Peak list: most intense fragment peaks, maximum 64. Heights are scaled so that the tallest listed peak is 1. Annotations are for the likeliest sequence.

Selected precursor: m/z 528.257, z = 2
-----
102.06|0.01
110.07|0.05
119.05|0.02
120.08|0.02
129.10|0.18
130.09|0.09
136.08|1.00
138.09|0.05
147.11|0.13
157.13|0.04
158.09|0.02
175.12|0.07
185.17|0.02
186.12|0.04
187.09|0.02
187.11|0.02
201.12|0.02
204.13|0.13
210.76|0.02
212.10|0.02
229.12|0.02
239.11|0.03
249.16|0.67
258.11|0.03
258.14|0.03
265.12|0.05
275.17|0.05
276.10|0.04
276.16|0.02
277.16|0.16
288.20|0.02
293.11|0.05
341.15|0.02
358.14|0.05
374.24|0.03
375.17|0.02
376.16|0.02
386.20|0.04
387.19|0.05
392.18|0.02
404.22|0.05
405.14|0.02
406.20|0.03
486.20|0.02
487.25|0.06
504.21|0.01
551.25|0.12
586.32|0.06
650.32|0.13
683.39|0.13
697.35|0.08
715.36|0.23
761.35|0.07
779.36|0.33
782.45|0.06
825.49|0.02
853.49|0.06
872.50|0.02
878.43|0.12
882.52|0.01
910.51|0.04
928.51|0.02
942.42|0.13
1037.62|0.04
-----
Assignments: y1 (147.11), y2 (276.16), y3 (404.22), y4 (551.25), y5 (650.32), y6 (779.36), y7 (942.42), b2 (277.16), b3 (406.20), y1-H2O (129.10), y1-NH3 (130.09), y2-H2O (258.14), y3-H2O (386.20), y3-NH3 (387.19), y5-CH4SO (586.32), y6-CH4SO (715.36), y6-H2O (761.35), y7-CH4SO (878.43), b4-H2O (487.25), a2 (249.16), int(EV-CO) (201.12), int(EV) (229.12), int(QE) (258.11), int(YE-CO) (265.12), int(M[+15.9949]Q) (276.10), int(YE) (293.11), int(EVM[+15.9949]-H2O) (358.14), int(VM[+15.9949]Q) (375.17), int(EVM[+15.9949]) (376.16), int(YEV) (392.18), int(M[+15.9949]QE) (405.14), int(EVM[+15.9949]Q) (504.21), immonium E (102.06), immonium Y (136.08)
Suggested sequence: LYEVM[+15.9949]QEK
ID confidence: near certain, 99%
Share of listed intensity explained: 78% | Cleavages seen: 7 of 7 | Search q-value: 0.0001 | Taxon: Bacillus subtilis | Stretches of unproven order: none

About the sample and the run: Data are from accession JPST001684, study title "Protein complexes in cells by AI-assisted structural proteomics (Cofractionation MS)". The sample was obtained from Bacillus subtilis subsp. subtilis str. 168. Experimental condition: strain: 168. Digest: trypsin. Acquisition was done on Q Exactive.